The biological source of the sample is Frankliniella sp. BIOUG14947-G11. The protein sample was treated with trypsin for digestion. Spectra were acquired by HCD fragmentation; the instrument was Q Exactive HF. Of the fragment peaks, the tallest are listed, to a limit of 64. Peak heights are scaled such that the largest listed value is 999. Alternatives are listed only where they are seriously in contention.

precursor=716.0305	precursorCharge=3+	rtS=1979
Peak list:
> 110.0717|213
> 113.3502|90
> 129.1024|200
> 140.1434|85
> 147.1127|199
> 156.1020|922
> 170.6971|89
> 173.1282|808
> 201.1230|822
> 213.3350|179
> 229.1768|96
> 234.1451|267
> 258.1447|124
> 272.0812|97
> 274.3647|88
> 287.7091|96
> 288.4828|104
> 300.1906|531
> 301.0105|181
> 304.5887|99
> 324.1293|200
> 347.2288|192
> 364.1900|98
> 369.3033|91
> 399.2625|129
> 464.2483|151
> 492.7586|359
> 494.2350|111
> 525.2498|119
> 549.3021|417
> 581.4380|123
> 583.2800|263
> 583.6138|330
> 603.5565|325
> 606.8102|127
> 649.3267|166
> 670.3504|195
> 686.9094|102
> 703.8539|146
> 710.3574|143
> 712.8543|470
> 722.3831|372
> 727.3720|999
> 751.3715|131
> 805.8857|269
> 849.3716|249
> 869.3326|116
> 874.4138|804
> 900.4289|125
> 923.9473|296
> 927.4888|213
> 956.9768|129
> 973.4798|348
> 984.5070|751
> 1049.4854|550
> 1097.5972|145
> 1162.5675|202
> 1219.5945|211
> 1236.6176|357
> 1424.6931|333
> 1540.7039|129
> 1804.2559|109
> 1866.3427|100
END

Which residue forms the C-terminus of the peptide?
Residue: lysine (K).

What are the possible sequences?
TVVVHADPDDLGK(lac)GGHELSK - strong

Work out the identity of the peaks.
110.0717 immonium H
129.1024 y1-H2O
147.1127 y1
173.1282 a2
201.1230 b2
234.1451 y2
258.1447 internal GK(lac)
300.1906 b3
324.1293 internal HAD
347.2288 y3
364.1900 y7 2+
399.2625 b4
464.2483 y8 2+
492.7586 y9 2+
525.2498 b10 2+
549.3021 y10 2+
606.8102 y11 2+
649.3267 y18 3+
670.3504 y6
703.8539 y13-H2O 2+
710.3574 b13 2+
712.8543 y13 2+
722.3831 b7
727.3720 y7
805.8857 y15 2+
874.4138 y16 2+
900.4289 b17 2+
923.9473 y17 2+
927.4888 y8
956.9768 b18 2+
973.4798 y18 2+
984.5070 y9
1049.4854 b10
1097.5972 y10
1162.5675 b11
1219.5945 b12
1424.6931 y13